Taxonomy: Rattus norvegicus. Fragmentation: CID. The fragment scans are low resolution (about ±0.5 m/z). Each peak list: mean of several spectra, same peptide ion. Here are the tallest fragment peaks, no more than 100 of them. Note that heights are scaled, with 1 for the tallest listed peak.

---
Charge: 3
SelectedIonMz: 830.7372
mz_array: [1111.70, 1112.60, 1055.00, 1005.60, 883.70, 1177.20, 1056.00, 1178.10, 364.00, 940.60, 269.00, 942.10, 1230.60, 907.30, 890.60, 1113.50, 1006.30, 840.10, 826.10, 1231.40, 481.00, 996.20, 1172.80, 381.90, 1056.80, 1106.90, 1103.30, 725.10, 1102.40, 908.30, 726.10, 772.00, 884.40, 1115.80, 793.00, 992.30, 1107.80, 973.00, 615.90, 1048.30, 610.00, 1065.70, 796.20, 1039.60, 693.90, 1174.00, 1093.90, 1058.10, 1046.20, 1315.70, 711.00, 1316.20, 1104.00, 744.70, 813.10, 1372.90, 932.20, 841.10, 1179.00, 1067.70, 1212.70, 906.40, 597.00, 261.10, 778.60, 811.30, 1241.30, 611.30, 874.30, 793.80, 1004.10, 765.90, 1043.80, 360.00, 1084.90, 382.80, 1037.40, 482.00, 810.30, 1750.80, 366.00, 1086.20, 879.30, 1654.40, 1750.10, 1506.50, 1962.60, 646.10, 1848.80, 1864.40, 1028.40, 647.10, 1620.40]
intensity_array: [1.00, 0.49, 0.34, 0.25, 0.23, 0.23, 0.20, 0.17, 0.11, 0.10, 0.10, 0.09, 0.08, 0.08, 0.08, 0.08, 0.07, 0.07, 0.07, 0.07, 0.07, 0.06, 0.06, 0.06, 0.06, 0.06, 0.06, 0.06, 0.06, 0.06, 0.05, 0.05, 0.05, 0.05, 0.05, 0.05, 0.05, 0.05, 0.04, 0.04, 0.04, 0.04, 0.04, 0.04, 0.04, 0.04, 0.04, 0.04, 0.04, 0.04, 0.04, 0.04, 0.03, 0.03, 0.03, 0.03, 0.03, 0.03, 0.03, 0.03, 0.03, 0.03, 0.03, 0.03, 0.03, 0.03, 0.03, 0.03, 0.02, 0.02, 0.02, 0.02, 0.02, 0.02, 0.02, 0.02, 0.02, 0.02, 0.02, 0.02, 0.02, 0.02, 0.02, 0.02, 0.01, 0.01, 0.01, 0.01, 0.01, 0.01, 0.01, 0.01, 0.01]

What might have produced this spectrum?
1. HMLVEDDYTRPPEPVYSTVNK, probability 99%

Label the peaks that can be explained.
y2 (261.10), b2 (269.00), y3 (360.00), b3-18 (364.00), b3 (381.90), b3 M+1 (382.80), b4 (481.00), b4 M+1 (482.00), b5 (610.00), y11(2+) (615.90), y12(2+) (693.90), b6 (725.10), y7 (810.30), b7 (840.10), b7 M+1 (841.10), y15(2+) (883.70), b15(2+) (890.60), y8 (907.30), y8 M+1 (908.30), y16(2+) (940.60), y17(2+) (1005.60), y18(2+) (1055.00), y19(2+) (1111.70), y20(2+) (1177.20), y11 (1230.60), y11 M+1 (1231.40)

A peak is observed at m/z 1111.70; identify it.
It is y19(2+) at m/z 1111.70: the last 19 residues (LVEDDYTRPPEPVYSTVNK), charge 2+.